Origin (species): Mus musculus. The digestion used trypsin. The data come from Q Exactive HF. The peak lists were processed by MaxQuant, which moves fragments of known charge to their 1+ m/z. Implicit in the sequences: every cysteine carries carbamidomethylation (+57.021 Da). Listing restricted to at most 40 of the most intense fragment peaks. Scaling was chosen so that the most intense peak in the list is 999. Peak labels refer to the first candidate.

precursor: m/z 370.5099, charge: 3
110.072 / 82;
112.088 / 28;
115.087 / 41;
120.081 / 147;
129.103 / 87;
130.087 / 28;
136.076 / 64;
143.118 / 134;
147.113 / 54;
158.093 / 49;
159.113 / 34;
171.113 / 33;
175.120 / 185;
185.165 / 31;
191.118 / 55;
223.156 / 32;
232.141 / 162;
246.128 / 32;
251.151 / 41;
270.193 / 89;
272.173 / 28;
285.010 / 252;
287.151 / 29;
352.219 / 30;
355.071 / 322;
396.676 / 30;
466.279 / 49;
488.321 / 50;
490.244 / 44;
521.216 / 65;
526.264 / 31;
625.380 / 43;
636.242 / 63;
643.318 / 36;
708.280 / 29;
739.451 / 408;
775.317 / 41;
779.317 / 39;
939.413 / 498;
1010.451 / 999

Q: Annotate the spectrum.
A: 175.120 y(1); 232.141 y(2); 521.216 y(4); 636.242 y(5); 396.676 y(6)^2; 939.413 y(7); 1010.451 y(8); 171.113 b(2); 158.093 y(1)-17; 775.317 y(6)-17; 143.118 a(2); 490.244 int AFRD; 112.088 imm(R-17); 120.081 imm(F)

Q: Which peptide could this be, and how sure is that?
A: VAFRDCEGR
ID confidence: confident, 99%

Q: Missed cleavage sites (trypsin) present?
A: 1 found, after R4.

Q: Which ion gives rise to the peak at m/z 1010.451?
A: Identity of m/z 1010.451: y(8) - the last 8 residues (AFRDCEGR), charge 1+.

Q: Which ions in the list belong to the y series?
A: y1, y2, y4, y5, y6, y7 and y8.